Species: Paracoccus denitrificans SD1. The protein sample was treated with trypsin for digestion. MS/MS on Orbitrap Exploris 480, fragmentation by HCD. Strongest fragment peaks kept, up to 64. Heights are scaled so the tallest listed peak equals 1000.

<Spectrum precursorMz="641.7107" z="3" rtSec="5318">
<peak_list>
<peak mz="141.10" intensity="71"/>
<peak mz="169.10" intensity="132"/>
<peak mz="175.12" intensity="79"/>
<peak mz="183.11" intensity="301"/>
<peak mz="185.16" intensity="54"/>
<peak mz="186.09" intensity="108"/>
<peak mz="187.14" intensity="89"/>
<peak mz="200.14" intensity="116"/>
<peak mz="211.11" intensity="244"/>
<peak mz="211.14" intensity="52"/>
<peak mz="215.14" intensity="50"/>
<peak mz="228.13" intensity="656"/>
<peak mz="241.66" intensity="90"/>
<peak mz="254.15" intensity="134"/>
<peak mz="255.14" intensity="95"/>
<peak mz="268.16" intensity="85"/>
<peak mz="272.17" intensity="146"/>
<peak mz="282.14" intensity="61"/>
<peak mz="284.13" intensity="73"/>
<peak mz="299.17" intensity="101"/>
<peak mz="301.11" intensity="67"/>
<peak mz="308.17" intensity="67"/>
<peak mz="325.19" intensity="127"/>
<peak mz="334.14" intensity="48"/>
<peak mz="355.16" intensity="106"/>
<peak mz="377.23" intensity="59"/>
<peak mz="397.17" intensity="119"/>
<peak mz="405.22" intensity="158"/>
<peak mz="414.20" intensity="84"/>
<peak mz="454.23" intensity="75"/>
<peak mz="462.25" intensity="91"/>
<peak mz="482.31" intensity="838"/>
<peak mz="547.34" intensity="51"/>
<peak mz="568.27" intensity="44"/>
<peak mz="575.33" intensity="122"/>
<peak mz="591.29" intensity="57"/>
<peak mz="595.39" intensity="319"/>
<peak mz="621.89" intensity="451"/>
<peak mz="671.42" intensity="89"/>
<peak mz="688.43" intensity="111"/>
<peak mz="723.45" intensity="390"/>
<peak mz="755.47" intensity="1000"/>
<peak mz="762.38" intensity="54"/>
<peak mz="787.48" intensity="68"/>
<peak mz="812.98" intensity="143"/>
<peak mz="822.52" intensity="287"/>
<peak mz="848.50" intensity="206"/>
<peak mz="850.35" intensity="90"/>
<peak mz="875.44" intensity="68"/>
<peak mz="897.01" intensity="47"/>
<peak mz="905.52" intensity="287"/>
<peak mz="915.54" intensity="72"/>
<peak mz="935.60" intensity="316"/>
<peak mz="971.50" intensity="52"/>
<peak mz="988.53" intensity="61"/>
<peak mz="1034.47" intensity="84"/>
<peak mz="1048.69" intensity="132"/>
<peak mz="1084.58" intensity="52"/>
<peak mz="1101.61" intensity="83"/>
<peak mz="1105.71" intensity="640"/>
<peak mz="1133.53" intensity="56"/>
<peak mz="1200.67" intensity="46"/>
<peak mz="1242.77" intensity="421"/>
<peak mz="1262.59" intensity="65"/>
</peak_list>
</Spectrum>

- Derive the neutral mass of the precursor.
  Computed: 1922.110 Da. Method: (m/z − 1.00728) × 3.

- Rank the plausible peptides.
  LNADPAVHGILVQLPLPR - 0.99

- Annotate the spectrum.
  141.10 PA-CO internal
169.10 PA internal
175.12 y_1
186.09 NA internal
200.14 a_2
211.11 b_2-NH3
211.14 LP internal
228.13 b_2
241.66 y_4(2+)
255.14 y_2-NH3
268.16 PAV internal
272.17 y_2
282.14 b_3-NH3
284.13 ADP internal
299.17 b_3
301.11 NAD internal
308.17 AVH internal
355.16 ADPA internal
397.17 b_4-NH3
405.22 PAVH internal
414.20 b_4
462.25 PAVHG internal
482.31 y_4
575.33 PAVHGI internal
595.39 y_5
621.89 y_11(2+)
671.42 y_12(2+)
723.45 y_6
755.47 y_14(2+)
812.98 y_15(2+)
822.52 y_7
848.50 y_16(2+)
875.44 b_9
897.01 y_17-NH3(2+)
905.52 y_17(2+)
935.60 y_8
971.50 b_10-NH3
988.53 b_10
1048.69 y_9
1084.58 b_11-NH3
1101.61 b_11
1105.71 y_10
1200.67 b_12
1242.77 y_11